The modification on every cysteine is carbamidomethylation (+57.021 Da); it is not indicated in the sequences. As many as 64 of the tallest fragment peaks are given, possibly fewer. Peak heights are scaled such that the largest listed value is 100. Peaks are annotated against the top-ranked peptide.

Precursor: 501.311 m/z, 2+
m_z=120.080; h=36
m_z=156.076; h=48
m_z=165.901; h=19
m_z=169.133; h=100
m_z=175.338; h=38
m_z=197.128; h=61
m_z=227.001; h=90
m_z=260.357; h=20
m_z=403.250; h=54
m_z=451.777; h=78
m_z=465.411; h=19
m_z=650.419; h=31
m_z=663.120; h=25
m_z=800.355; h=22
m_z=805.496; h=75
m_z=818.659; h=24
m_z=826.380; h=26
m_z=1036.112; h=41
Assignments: 805.496 [y6], 403.250 [y6^2], 451.777 [y7^2 +P], 197.128 [b2 +VP], 169.133 [a2], 120.080 [imm. F]
Suggested sequence: VPLIFREK
Confidence in the match: strong, 90%
Mods: none | Molecular formula: C48H80N12O11 | Intensity explained: 50% | Bonds covered: 2 of 7 | Neutral mass: 1000.607 Da | Order not shown by the fragments: L3-K8

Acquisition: The sample originates from Homo sapiens. Recorded for this sample: treatment: bait: KAT6A-P300 fusion. Proteins were proteolysed with trypsin. Instrument used: Orbitrap Exploris 480. Fragmentation used: HCD.